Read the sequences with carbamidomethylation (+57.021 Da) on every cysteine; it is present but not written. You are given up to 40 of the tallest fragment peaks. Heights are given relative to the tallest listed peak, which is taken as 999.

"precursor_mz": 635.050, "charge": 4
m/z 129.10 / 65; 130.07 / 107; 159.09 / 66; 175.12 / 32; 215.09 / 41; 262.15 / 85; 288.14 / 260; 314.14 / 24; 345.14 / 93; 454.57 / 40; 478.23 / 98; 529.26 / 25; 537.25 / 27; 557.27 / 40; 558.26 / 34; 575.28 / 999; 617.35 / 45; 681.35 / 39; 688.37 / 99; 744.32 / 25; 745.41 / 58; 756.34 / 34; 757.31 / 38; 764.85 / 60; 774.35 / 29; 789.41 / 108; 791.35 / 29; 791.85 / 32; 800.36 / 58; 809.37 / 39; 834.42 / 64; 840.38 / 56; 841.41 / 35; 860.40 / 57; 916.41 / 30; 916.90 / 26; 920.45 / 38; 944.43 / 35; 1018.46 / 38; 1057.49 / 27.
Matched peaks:
| m/z | ion |
|---|---|
| 175.12 | y1 +R |
| 262.15 | y2 +S |
| 478.23 | y4 +SE |
| 575.28 | y5 +P |
| 288.14 | y5^2+ |
| 688.37 | y6 +L |
| 789.41 | y7 +T |
| 920.45 | y8 +M |
| 529.26 | b5 |
| 841.41 | b8 +PSQ |
| 1057.49 | b10 +SE |
| 809.37 | b16^2+ |
| 557.27 | y5-18 |
| 558.26 | y5-17 |
| 840.38 | y16-17^2+ |
| 764.85 | b15-18^2+ |
| 800.36 | b16-18^2+ |
| 916.41 | b18-18^2+ |
| 916.90 | b18-17^2+ |
| 314.14 | internal-PSE |
Call: IKDDGPSQSESATETAMTLPSESR - 90%
Monoisotopic mass: 2536.1599 Da | Bond coverage: 10 of 23 | Protein: Leucine-rich repeat-containing protein 40 (LRRC40, Q9H9A6) | Residues: 369-392 | Species: Homo sapiens | Observed mass: 2536.171 Da

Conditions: The biological material was derived from Homo sapiens. The protein sample was treated with trypsin for digestion. The fragmentation method was HCD.